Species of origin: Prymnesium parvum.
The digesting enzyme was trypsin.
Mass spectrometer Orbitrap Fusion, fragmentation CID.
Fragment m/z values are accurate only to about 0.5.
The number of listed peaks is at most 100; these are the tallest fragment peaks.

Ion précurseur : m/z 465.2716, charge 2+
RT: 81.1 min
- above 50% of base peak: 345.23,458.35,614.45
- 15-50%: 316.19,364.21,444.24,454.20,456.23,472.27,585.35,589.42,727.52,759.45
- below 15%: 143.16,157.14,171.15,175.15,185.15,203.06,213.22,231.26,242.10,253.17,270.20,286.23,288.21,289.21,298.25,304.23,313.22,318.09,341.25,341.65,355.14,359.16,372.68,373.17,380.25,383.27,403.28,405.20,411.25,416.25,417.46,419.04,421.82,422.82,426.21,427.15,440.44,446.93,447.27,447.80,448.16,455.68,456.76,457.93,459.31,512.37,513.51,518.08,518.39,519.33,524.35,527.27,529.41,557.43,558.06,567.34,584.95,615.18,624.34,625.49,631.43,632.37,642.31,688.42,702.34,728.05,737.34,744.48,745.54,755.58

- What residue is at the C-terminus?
  That is arginine (R).

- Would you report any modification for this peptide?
  No, none to report.

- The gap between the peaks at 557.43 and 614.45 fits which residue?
  The gap equals 57.02 and corresponds to glycine (G), which has a residue mass of 57.02.

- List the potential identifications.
  SDLGVLGLR
Chance of being right: 99%
Other candidates: none

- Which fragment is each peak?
  y4+ at 458.35, y3+ at 345.23, y6+ at 614.45, b6+ at 585.35, y7+ at 727.52, b5+ at 472.27, b5-H2O+ at 454.20, b3+ at 316.19, y7++ at 364.21, p-H2O++ at 456.23, a5+ at 444.24, y5+ at 557.43, b4+ at 373.17, y2+ or a3+ at 288.21, b2+ at 203.06, y1+ at 175.15, b7+ at 642.31, b4-H2O+ at 355.14, b6-H2O+ at 567.34, b8+ at 755.58, b3-H2O+ at 298.25, b2-H2O+ at 185.15, y1-H2O+ at 157.14, y2-H2O+ at 270.20, y4+ isotope at 459.31